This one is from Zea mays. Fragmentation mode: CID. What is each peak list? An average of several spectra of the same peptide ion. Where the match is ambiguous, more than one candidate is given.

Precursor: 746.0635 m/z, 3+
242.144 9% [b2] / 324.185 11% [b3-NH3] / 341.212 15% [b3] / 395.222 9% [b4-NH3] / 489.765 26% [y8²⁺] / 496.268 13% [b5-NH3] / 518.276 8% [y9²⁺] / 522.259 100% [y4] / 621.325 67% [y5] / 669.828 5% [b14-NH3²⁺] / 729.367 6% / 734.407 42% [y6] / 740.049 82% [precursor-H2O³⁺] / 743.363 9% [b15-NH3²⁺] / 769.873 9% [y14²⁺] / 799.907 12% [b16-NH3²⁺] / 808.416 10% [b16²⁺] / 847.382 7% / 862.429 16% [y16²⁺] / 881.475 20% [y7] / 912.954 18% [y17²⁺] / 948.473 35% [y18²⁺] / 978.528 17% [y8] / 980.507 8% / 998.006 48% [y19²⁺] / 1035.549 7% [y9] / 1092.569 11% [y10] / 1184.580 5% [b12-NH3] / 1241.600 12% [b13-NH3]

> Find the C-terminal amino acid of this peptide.
That is arginine (R).

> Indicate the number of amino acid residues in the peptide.
Residues: 21.

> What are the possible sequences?
QLVATGKPDSFGGPFLVPSYR
Probability: 99%

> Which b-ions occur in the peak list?
b2, b3 and b16.

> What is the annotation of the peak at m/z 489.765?
m/z 489.765 is assigned as y8²⁺, that is, the last 8 residues (PFLVPSYR), charge 2+.

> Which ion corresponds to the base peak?
The signal at m/z 522.259 corresponds to y4, namely the last 4 residues (PSYR), charge 1+.

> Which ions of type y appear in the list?
y4, y5, y6, y7, y8, y9, y10, y14, y16, y17, y18 and y19.